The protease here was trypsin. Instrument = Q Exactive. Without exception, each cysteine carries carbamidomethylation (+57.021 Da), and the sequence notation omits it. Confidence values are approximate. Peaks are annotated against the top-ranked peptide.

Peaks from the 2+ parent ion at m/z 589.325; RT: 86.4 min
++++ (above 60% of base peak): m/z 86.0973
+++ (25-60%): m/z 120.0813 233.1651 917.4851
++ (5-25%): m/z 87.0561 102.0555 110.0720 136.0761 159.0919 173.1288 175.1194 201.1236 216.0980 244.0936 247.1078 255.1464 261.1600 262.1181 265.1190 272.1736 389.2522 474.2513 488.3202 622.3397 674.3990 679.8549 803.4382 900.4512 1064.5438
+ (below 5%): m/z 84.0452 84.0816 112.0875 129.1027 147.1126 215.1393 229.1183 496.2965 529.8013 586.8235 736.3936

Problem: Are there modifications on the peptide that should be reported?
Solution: No modifications to list.

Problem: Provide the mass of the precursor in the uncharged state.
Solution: The neutral mass is 1176.635 Da, from (m/z − 1.00728) × 2.

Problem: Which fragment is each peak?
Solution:
175.1194,y1
389.2522,y3
488.3202,y4
674.3990,y5
803.4382,y6
917.4851,y7
1064.5438,y8
261.1600,b2
900.4512,y7-NH3
233.1651,a2
173.1288,VT-CO internal
201.1236,VT internal
215.1393,TI internal
216.0980,NE-CO internal
244.0936,NE internal
262.1181,FN internal
84.0452,imm(E-H2O)
86.0973,imm(L/I)
87.0561,imm(N)
102.0555,imm(E)
112.0875,imm(R-NH3)
120.0813,imm(F)
159.0919,imm(W)

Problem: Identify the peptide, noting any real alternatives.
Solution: LFNEWVTIR (confidence 90%)

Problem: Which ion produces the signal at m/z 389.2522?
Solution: m/z 389.2522, ion y3, the last 3 residues (TIR), charge 1+.

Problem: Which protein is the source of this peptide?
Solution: Arc domain protein DNA binding domain protein (Pden_3774, A1B8J6), residues 73 to 81.